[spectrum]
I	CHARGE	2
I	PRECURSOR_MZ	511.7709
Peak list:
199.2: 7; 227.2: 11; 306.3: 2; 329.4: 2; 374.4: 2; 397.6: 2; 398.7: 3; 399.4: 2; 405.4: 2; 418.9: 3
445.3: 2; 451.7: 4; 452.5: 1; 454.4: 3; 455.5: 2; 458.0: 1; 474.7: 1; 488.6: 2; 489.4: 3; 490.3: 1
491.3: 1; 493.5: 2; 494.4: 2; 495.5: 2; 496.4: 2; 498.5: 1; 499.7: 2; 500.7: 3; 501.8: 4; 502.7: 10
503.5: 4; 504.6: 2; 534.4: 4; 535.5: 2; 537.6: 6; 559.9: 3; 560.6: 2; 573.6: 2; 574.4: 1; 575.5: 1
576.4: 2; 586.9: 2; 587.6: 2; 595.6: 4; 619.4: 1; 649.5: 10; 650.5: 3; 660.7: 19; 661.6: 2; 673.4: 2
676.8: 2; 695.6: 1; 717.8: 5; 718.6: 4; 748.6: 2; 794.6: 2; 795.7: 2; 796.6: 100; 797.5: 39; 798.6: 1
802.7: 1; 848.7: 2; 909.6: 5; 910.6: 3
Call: ILFDEVMR (very high)
Modified residues: none
Formula: C46H75N11O13S
Error: +0.6 ppm
Cleavages seen: 5 of 7
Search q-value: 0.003
Precursor neutral mass: 1021.527 Da
Termini: one end was not made by the enzyme
Order not shown by the fragments: V6-R8
Annotation:
227.2: b2
405.4: y3
489.4: b4
490.3: b4 M+1
502.7: prec-H2O++
534.4: y4
649.5: y5
650.5: y5 M+1
796.6: y6
797.5: y6 M+1
909.6: y7
910.6: y7 M+1

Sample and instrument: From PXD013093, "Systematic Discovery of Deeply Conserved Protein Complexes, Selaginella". Derived from Selaginella moellendorffii. Experimental condition: run type: fraction series; material: green tissue; extract: native protein extract, size exclusion chromatography; fraction: SEC fraction 26. The digesting enzyme was trypsin. Spectra were acquired on Orbitrap Fusion Lumos. Fragment m/z values are accurate only to about 0.5.